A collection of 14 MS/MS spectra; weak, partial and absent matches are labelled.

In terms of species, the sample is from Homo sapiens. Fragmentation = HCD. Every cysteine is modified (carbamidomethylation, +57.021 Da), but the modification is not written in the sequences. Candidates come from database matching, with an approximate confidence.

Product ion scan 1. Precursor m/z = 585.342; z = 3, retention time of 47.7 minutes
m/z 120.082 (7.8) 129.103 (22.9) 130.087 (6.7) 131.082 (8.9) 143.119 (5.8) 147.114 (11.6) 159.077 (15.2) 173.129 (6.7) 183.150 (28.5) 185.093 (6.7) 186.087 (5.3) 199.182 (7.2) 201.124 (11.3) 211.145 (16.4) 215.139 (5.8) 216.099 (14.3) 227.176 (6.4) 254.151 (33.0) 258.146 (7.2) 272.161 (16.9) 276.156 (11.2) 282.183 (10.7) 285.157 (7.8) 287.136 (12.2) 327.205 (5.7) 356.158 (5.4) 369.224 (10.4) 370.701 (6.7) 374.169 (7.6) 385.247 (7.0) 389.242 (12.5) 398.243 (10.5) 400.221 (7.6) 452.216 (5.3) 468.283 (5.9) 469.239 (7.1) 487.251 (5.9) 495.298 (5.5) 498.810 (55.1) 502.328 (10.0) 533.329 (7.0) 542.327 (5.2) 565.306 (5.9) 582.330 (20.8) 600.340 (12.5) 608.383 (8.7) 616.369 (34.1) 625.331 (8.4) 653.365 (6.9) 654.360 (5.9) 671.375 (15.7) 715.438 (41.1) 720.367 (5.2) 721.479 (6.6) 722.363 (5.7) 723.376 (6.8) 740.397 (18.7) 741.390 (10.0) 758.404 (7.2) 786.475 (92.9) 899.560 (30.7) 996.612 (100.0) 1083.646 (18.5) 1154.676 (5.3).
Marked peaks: y9 996.61, y7 786.48, y9++ 498.81, y6 715.44, y5 616.37, b3-H2O 254.15, y8 899.56, PL-CO internal 183.15, y1-H2O 129.10, b6-H2O 582.33, b8-H2O 740.40, y10 1083.65, b3 272.16, PL internal 211.15, b7 671.38, b2 159.08, TN internal 216.10, y3 389.24, b6 600.34, TNA internal 287.14, y1 147.11, SI internal 201.12, y2 276.16, PLA internal 282.18, LAVN internal 398.24, y4 502.33, a2 131.08, PLAVNL internal 608.38, AVN internal 285.16, TNAS internal 374.17, LTNA internal 400.22, y2-H2O 258.15, IL-CO internal 199.18, b8 758.40, b4 385.25, b7-H2O 653.37, SI-CO internal 173.13, SP internal 185.09, y1-NH3 130.09, IL internal 227.18, b5-H2O 468.28, LT internal 215.14, VNL internal 327.21, PLAVN internal 495.30, NA internal 186.09, y11 1154.68, y10++ 542.33
Candidate peptides:
* ASILTNASPLAVNLLEK | high, 99%
Molecular formula: C78H136N20O25
Theoretical neutral mass: 1752.9985 Da
Measured neutral mass: 1753.004 Da
Order not shown by the fragments: A1-S2, T5-N6

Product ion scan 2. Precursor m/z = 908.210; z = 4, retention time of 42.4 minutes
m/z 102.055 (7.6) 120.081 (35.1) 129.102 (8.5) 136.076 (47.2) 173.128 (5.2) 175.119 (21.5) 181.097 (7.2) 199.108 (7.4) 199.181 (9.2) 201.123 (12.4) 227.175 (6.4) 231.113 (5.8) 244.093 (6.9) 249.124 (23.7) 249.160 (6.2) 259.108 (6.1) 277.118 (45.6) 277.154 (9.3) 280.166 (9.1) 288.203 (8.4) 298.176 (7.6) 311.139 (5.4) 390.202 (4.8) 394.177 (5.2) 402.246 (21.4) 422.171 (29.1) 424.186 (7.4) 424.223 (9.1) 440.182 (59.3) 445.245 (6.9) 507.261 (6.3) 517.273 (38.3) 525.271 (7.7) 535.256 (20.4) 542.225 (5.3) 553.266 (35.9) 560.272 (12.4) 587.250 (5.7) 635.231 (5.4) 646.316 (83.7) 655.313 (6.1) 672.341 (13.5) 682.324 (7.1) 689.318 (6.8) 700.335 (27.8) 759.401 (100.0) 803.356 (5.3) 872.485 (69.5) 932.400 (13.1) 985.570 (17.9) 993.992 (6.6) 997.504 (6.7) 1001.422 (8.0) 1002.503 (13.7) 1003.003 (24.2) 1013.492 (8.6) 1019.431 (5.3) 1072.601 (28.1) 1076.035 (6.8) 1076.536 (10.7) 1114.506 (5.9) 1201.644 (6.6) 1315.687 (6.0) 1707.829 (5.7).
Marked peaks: y6 759.40, y5 646.32, y7 872.49, EFY internal 440.18, immonium Y 136.08, EF internal 277.12, y4 517.27, EFYL internal 553.27, immonium F 120.08, EFY-H2O internal 422.17, y9 1072.60, y17++ 13C 1003.00, EF-CO internal 249.12, y1 175.12, y3 402.25, y8 985.57, y17++ 1002.50, PTVFD internal 560.27, TV internal 201.12, y18++ 13C 1076.54, YL internal 277.15, LL-CO internal 199.18, FYL internal 424.22, PTV-H2O internal 280.17, y2 288.20, immonium E 102.06, PTV internal 298.18, PT internal 199.11, PT-H2O internal 181.10, FPTV internal 445.25, EN internal 244.09, PTVFDE internal 689.32, y18++ 1076.04, y10 1201.64, y17-NH3++ 993.99, LL internal 227.18, YL-CO internal 249.16, EF-H2O internal 259.11, y11 1315.69, FY internal 311.14, TV-CO internal 173.13
Candidate peptides:
* GRQKDVDKEFYLFPTVFDENESLLLEDNIR | fairly high, 90%
Molecular formula: C163H249N41O53
Theoretical neutral mass: 3628.8049 Da
Measured neutral mass: 3628.811 Da
Order not shown by the fragments: G1-L12, P14-E19

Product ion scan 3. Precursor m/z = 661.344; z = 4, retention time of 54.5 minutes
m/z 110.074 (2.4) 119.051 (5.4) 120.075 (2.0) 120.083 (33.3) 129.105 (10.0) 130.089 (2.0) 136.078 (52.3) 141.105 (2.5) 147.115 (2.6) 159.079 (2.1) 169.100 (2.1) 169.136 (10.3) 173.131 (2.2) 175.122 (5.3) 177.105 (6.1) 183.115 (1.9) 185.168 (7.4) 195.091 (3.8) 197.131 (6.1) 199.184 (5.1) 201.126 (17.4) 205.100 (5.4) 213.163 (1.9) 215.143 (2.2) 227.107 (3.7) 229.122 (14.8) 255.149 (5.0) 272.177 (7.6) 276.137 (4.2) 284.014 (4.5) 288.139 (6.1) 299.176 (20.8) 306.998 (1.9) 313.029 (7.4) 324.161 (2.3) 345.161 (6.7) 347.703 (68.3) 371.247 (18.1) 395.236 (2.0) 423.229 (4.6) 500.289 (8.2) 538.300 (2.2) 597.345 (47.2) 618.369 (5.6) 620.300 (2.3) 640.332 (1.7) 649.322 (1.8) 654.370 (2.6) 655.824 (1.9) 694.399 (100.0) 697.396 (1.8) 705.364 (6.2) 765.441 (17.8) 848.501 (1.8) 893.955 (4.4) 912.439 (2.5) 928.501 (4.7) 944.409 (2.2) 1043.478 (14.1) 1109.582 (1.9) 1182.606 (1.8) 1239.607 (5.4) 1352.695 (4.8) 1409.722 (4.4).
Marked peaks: y6 694.40, y6++ 347.70, immonium Y 136.08, y5 597.35, immonium F 120.08, y5++ 299.18, y3 371.25, y7 765.44, LN(+0.98)-CO internal 201.13, LN(+0.98) internal 229.12, PV-CO internal 169.14, y4 500.29, y2 272.18, VL-CO internal 185.17, b13++ 705.36, GF-CO internal 177.11, PV internal 197.13, GF internal 205.10, y1 175.12, y2-NH3 255.15, y8 928.50, PPEV internal 423.23, b13 1409.72, GH internal 195.09, PE internal 227.11, AP-CO internal 141.11, immonium H 110.07, PPE internal 324.16, GT internal 159.08, AP internal 169.10, VL internal 213.16
Candidate peptides:
* VKLN(+0.98)DGHFMPVLGFGTYAPPEVPR | medium, 80%
* VKLNDGHFMPVLGFGTYAPPEVPR isolated at M+1 | very low, 5%
A deamidated peptide is hard to tell from a heavier isotope of the unmodified one.
Measured neutral mass: 2641.347 Da

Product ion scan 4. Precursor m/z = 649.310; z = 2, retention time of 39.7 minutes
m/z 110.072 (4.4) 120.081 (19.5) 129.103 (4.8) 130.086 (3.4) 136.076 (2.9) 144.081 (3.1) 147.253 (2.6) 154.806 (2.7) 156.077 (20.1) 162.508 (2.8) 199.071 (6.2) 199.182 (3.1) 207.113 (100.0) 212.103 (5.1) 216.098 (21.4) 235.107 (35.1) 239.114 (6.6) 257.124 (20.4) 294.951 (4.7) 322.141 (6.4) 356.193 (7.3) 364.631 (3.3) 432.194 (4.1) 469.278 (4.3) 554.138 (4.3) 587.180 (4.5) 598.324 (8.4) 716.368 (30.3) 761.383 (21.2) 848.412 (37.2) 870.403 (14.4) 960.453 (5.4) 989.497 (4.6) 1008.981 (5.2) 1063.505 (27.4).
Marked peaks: a2 207.11, y7 848.41, b2 235.11, y9 1063.51, SQ internal 216.10, y6 761.38, y2 257.12, y1 156.08, immonium F 120.08, y5 598.32, y3 356.19, y2-H2O 239.11, b3 322.14, immonium H 110.07, y4 469.28, immonium Y 136.08
Candidate peptides:
* SFSQSYELVTH | fairly high, 90%
Molecular formula: C58H84N14O20
Theoretical neutral mass: 1296.5986 Da
Measured neutral mass: 1296.605 Da
Order not shown by the fragments: S1-F2

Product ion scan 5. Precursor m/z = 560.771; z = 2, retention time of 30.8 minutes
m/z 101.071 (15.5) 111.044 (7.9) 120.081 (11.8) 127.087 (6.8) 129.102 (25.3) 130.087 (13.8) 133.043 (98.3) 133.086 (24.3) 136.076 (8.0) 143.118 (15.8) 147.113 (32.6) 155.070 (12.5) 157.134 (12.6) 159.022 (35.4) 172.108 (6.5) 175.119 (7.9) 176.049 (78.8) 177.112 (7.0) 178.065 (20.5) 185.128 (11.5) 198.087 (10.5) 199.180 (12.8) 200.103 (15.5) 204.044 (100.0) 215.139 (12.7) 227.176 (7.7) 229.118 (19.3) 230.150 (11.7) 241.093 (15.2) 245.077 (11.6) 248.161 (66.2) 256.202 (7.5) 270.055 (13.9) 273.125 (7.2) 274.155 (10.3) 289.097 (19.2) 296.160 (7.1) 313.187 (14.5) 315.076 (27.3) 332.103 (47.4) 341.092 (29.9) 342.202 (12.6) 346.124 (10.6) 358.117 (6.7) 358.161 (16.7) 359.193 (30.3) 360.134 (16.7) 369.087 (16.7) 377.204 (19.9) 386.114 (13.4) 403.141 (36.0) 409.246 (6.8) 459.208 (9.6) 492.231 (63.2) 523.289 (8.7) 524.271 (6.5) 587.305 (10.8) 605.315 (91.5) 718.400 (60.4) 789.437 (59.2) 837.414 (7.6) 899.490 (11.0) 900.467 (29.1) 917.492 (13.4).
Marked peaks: b1 204.04, immonium C(cam) 133.04, y5 605.32, a1 176.05, y2 248.16, y4 492.23, y6 718.40, y7 789.44, b2 332.10, b3 403.14, y1 147.11, y3-H2O 359.19, y8-NH3 900.47, b2-NH3 315.08, y1-H2O 129.10, y3 377.20, LD internal 229.12, LDE internal 358.16, immonium Q 101.07, QA internal 200.10, QAI internal 313.19, y1-NH3 130.09, b3-NH3 386.11, y8 917.49, IL-CO internal 199.18, ILD internal 342.20, AI-CO internal 157.13, y2-H2O 230.15, DE internal 245.08, AI internal 185.13, y8-H2O 899.49, y5-H2O 587.31, DET internal 346.12, LDET internal 459.21, IL internal 227.18, QA-CO internal 172.11
Candidate peptides:
* (+43.01)-CQAILDETK | high, 99%
Molecular formula: C45H77N13O18S
Theoretical neutral mass: 1119.5230 Da
Measured neutral mass: 1119.527 Da
Order not shown by the fragments: none

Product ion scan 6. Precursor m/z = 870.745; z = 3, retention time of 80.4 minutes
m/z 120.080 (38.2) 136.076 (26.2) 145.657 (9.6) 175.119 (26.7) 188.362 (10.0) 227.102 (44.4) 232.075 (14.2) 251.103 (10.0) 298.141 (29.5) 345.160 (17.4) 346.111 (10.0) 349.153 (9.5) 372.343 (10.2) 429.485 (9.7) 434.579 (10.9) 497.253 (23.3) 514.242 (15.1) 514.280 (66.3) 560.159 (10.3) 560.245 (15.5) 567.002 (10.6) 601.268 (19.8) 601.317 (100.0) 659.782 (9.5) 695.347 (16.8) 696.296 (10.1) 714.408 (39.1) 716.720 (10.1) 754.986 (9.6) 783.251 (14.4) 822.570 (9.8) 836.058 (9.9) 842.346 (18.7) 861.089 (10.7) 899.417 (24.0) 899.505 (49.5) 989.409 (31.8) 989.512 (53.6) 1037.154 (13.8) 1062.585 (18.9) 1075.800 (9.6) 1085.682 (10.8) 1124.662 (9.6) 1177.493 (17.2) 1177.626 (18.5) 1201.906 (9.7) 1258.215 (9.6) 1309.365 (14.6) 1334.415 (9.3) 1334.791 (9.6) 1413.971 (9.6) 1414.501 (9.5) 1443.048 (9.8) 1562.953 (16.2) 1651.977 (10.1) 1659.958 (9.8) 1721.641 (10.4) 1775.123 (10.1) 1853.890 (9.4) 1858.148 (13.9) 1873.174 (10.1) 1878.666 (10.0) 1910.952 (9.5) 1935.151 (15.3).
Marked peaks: y4 514.28, immonium F 120.08, y1 175.12, immonium Y 136.08, y4-NH3 497.25, b3 345.16, b2 232.08
Candidate peptides:
* CALVHNFFPEAFDYGQLSPQNR | low, 60%
Measured neutral mass: 2609.213 Da

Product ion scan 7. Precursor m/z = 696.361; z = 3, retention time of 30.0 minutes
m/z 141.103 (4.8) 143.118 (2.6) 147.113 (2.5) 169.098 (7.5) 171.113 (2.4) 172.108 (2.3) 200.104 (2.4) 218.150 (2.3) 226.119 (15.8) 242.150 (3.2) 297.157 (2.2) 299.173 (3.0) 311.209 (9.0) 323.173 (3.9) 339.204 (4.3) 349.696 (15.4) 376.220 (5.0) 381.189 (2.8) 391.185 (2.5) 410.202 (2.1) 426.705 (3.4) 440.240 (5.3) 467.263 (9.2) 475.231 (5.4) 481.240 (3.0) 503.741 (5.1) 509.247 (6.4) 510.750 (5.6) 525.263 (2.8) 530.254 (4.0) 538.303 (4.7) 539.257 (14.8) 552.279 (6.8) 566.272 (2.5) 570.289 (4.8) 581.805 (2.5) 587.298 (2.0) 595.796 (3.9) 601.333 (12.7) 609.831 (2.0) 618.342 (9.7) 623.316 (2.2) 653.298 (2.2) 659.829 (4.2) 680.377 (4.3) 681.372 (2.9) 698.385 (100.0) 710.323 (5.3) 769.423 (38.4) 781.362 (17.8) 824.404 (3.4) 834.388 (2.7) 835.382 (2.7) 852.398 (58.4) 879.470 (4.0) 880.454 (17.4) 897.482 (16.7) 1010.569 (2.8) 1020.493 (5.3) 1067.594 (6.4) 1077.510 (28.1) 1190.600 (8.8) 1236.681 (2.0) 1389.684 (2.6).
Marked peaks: y7 698.39, b10 852.40, y8 769.42, b13 1077.51, b9 781.36, y9-NH3 880.45, y9 897.48, b3-H2O 226.12, y7++ 349.70, b13++ 539.26, y6 601.33, y13++ 618.34, PAGIQ internal 467.26, b14 1190.60, AP internal 169.10, PPQSAA internal 552.28, y11 1067.59, b5 509.25, b12++ 510.75, b11++ 475.23, b12 1020.49, y9-H2O++ 440.24, b8 710.32, y4 376.22, AP-CO internal 141.10, PAGIQA internal 538.30, PAGI internal 339.20, y7-H2O 680.38, b15++ 659.83, y9-H2O 879.47, b13-H2O++ 530.25, PPQ internal 323.17, b14++ 595.80, b10++ 426.71, a10 824.40, IQ internal 242.15, GIQ internal 299.17, PPQSA internal 481.24, y10 1010.57, b4 381.19, b10-NH3 835.38, b10-H2O 834.39, b16 1389.68, GI-CO internal 143.12, b9++ 391.19, b6 566.27, y1 147.11, GI internal 171.11, QA internal 200.10, y2 218.15, QA-CO internal 172.11, QAP internal 297.16, b7 653.30, PPQS internal 410.20, y13-NH3++ 609.83
Candidate peptides:
* AATHQGSGAAPAGIQAPPQSAAK | high, 99%
Molecular formula: C88H143N29O30
Theoretical neutral mass: 2086.0556 Da
Measured neutral mass: 2086.061 Da
Order not shown by the fragments: A1-H4, P18-Q19, S20-A21

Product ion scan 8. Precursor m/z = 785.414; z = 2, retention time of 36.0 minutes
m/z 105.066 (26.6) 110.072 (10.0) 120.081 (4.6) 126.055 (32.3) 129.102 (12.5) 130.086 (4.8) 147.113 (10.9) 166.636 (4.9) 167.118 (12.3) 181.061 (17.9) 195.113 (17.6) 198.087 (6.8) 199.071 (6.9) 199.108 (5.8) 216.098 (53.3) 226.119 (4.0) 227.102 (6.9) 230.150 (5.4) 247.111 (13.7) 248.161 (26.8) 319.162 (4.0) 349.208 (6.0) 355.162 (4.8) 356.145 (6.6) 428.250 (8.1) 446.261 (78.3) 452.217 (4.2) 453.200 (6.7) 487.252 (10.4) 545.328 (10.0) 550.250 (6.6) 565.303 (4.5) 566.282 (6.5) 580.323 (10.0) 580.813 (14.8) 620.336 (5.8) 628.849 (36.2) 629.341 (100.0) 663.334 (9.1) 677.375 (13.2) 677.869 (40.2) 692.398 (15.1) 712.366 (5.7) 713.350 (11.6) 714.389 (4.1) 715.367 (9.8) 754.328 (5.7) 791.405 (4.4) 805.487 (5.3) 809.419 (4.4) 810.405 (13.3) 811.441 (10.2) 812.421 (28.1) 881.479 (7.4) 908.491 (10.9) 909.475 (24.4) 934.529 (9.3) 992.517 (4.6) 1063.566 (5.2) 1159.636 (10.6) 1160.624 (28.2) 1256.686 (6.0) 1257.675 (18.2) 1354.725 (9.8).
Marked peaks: y11++ 629.34, y4 446.26, b2 216.10, y12++ 677.87, y10 1160.62, y2 248.16, y11 1257.68, PP internal 195.11, y6 692.40, y10++ 580.81, y1-H2O 129.10, PP-CO internal 167.12, PPQ(+0.98)EIF internal 713.35, y1 147.11, y5 545.33, PQ(+0.98)EIFV internal 715.37, y12 1354.73, y8 934.53, PPPQ(+0.98)EI internal 663.33, y4-H2O 428.25, PQ(+0.98) internal 227.10, b2-NH3 199.07, b2-H2O 198.09, PPQ(+0.98)E internal 453.20, PQ(+0.98)E internal 356.15, PPPQ(+0.98)E internal 550.25, PPQ(+0.98)EI internal 566.28, y3 349.21, PT internal 199.11, y11-H2O++ 620.34, y2-H2O 230.15, y7 805.49, y9 1063.57, y1-NH3 130.09, immonium F 120.08, QP internal 226.12
Candidate peptides:
* SQPPPQ(+0.98)EIFVPTTK | high, 99%
Molecular formula: C72H112N16O23
Theoretical neutral mass: 1568.8086 Da
Measured neutral mass: 1568.813 Da
Order not shown by the fragments: S1-Q2

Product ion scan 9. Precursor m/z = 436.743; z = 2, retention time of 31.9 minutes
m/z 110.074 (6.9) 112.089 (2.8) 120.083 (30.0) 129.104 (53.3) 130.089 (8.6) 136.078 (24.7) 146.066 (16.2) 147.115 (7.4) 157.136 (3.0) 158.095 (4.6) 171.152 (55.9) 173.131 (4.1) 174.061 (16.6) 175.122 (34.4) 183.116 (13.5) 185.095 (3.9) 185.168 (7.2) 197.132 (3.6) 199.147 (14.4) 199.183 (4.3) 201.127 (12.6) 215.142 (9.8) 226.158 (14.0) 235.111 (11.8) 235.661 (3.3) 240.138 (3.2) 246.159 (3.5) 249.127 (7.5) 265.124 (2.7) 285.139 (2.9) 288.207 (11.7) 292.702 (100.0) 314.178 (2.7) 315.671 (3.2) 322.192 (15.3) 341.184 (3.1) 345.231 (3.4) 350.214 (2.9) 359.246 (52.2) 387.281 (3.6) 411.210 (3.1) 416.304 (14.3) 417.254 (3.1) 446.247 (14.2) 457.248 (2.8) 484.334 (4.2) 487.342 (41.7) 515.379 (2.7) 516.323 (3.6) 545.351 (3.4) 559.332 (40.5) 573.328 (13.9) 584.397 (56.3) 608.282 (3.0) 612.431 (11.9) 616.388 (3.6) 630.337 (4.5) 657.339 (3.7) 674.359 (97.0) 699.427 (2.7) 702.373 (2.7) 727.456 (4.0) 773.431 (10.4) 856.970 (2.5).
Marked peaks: y6 674.36, a2 171.15, y3 359.25, y5 559.33, y1 175.12, b2 199.15, y7 773.43, y1-NH3 158.10, y2 246.16, immonium R-NH3 112.09, b3 314.18
Candidate peptides:
* VVDEALAR | low, 60%
Measured neutral mass: 871.471 Da

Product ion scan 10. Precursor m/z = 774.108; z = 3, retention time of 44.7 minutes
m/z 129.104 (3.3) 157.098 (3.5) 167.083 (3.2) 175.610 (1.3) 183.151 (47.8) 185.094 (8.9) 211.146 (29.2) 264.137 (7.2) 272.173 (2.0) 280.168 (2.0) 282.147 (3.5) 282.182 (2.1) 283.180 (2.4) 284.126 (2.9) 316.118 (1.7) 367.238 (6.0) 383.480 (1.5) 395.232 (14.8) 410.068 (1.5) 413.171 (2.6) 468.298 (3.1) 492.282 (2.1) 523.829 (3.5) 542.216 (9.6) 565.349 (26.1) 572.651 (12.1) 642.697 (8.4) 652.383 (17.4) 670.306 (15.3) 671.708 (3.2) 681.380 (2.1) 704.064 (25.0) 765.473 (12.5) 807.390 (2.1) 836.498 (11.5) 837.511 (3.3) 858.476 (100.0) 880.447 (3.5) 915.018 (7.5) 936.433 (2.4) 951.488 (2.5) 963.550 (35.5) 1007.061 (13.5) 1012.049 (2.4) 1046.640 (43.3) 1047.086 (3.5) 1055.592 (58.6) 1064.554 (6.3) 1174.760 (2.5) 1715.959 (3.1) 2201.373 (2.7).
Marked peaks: y16++ 858.48, y20++ 1055.59, a2 183.15, y10 1046.64, y18++ 963.55, b2 211.15, y5 565.35, y20+++ 704.06, y6 652.38, PGEEEK internal 670.31, b4 395.23, y19++ 1007.06, y7 765.47, y8 836.50, PGEEE internal 542.22, PS internal 185.09, y17++ 915.02, PSP-H2O internal 264.14, a4 367.24, PS-CO internal 157.10, y10++ 523.83, y20-NH3++ 1047.09, PSP internal 282.15, y19+++ 671.71, PS-H2O internal 167.08, y16 1715.96, y4 468.30, PGE internal 284.13, PGEE internal 413.17, y11 1174.76, y5++ 283.18, b5 492.28, PLA internal 282.18, y2 272.17, GEE internal 316.12
Candidate peptides:
* PLPSPLPGEEEKPLALSPPVPR | high, 99%
Molecular formula: C107H174N26O31
Theoretical neutral mass: 2319.2838 Da
Measured neutral mass: 2319.302 Da
Order not shown by the fragments: P1-L2, P7-E11, P13-L14, P19-V20, P21-R22

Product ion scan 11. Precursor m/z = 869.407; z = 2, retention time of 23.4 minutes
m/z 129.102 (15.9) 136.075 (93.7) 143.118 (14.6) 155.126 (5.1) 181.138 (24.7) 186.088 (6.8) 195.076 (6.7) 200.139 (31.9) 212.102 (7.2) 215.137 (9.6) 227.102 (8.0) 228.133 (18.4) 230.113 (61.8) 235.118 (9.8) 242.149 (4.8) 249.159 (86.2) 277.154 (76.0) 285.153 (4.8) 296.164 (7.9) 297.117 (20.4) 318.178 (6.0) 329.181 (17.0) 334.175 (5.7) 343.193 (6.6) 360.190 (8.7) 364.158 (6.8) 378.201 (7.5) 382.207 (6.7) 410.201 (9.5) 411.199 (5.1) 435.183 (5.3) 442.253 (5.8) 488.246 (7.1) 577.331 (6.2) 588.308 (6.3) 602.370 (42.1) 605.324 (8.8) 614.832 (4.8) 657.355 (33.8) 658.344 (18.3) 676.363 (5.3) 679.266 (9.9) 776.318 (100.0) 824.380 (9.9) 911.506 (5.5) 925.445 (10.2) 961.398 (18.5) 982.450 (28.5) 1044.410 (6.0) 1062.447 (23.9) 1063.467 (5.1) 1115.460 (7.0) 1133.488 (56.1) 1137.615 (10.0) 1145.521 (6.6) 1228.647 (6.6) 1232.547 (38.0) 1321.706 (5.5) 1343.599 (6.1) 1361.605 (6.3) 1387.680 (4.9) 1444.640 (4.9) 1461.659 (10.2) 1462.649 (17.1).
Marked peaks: y7 776.32, immonium Y 136.08, a2 249.16, b2 277.15, TQ internal 230.11, y11 1133.49, y12 1232.55, QV-CO internal 200.14, y10 1062.45, y9 961.40, QV internal 228.13, TQV internal 329.18, y14 1461.66, y6 679.27, PH internal 235.12, LT internal 215.14, b5 605.32, b3-H2O 360.19, b3 378.20, TQ-H2O internal 212.10, b4-H2O 488.25, PHE internal 364.16, GQ internal 186.09, a5 577.33, b6 676.36, y14-NH3 1444.64
Candidate peptides:
* YLTQVATGQPHEGSSY | high, 99%
Molecular formula: C76H112N20O27
Theoretical neutral mass: 1736.8006 Da
Measured neutral mass: 1736.799 Da
Order not shown by the fragments: Y1-L2, G8-Q9, H11-Y16

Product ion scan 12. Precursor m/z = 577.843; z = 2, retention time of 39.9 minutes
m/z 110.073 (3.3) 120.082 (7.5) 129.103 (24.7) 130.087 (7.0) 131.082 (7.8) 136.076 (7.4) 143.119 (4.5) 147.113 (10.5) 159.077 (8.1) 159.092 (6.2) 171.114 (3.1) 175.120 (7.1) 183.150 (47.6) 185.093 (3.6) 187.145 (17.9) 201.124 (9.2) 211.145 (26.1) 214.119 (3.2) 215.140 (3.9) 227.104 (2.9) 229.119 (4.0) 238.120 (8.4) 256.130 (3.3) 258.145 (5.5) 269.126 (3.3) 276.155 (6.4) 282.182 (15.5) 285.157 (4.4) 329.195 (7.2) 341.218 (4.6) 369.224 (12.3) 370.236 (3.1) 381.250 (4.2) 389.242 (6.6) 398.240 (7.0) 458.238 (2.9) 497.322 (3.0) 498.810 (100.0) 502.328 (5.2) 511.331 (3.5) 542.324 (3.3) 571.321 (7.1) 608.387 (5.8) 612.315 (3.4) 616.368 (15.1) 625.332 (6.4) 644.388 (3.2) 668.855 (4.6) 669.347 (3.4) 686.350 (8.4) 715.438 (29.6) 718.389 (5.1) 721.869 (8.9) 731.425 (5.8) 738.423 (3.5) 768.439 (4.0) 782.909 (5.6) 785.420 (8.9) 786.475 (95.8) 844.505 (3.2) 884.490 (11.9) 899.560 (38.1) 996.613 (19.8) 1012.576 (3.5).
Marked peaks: y9++ 498.81, y7 786.48, PL-CO internal 183.15, y8 899.56, y6 715.44, PL internal 211.15, y1-H2O 129.10, y9 996.61, PLA internal 282.18, y5 616.37, y1 147.11, b3-H2O 238.12, b2 159.08, a2 131.08, y1-NH3 130.09, LAVN internal 398.24, y3 389.24, y2 276.16, y2-H2O 258.15, y4 502.33, NLL internal 341.22, AV-CO internal 143.12, AVN internal 285.16, PLAV internal 381.25, SP internal 185.09, y10++ 542.32, b3 256.13, VN internal 214.12, AV internal 171.11
Candidate peptides:
* ASPLAVNLLEK | high, 99%
Molecular formula: C52H91N13O16
Theoretical neutral mass: 1153.6707 Da
Measured neutral mass: 1153.671 Da
Order not shown by the fragments: none

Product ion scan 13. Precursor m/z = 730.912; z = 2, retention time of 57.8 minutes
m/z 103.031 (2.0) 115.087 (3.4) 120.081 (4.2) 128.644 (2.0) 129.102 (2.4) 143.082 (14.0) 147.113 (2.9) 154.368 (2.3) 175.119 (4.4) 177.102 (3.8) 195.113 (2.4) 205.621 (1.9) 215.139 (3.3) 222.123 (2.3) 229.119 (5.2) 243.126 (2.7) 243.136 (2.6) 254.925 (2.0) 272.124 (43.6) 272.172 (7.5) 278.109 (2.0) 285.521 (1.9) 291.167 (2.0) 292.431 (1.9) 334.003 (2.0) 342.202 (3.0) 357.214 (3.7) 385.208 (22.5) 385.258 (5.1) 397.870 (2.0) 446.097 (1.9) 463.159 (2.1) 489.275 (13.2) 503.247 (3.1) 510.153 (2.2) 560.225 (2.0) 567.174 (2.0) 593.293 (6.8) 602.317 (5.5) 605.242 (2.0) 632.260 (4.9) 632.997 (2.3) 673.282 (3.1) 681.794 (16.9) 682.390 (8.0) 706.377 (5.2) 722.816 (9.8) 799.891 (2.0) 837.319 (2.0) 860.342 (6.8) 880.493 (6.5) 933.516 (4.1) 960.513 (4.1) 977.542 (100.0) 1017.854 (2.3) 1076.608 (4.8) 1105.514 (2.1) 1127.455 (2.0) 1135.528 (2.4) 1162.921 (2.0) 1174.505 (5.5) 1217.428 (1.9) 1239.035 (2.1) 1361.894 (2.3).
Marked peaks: y9 977.54, b2 272.12, b3 385.21, b1 143.08, y9++ 489.28, y6 682.39, y2 272.17, PPTPAE internal 593.29, y8 880.49, y3 385.26, y10 1076.61, y1 175.12, y9-NH3 960.51, a3 357.21, a1 115.09, EL-CO internal 215.14, ELV internal 342.20, EL internal 243.14, PP internal 195.11
Candidate peptides:
* (+43.01)-VELVPPTPAEIPR | high, 99%
Molecular formula: C66H109N17O20
Theoretical neutral mass: 1459.8035 Da
Measured neutral mass: 1459.809 Da
Order not shown by the fragments: P6-T7, P8-E10

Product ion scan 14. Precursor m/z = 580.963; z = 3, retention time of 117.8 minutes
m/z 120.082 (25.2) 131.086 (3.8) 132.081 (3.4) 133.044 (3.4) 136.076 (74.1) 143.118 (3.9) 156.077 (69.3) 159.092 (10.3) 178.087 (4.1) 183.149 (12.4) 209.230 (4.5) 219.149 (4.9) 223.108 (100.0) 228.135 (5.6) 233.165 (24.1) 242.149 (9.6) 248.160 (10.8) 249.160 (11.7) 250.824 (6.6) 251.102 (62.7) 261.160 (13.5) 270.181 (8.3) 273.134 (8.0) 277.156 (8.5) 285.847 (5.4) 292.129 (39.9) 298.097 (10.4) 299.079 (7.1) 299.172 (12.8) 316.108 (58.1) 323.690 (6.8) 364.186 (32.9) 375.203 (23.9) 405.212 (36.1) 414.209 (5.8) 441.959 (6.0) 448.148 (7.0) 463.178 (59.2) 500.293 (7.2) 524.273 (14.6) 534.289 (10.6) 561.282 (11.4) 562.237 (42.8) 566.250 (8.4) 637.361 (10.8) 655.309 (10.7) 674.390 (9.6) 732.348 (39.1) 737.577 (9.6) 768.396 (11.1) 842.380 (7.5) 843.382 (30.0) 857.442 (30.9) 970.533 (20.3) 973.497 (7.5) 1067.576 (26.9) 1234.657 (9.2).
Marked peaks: a2 223.11, immonium Y 136.08, y1 156.08, b2 251.10, y3 463.18, y2 316.11, y4 562.24, YQ internal 292.13, y6 732.35, LYQ internal 405.21, b3 364.19, y7-NH3 843.38, immonium F 120.08, LQG internal 299.17, YL-CO internal 249.16, b6 768.40, b5 655.31, y2-H2O 298.10, QI internal 242.15, YL internal 277.16, GIV internal 270.18, y8 973.50, immonium C(cam) 133.04
Candidate peptides:
* SYLYQILQGIVFCH | high, 99%
Molecular formula: C82H121N19O21S
Theoretical neutral mass: 1739.8705 Da
Measured neutral mass: 1739.867 Da
Order not shown by the fragments: S1-Y2, Y4-Q5, L7-Q8, G9-I10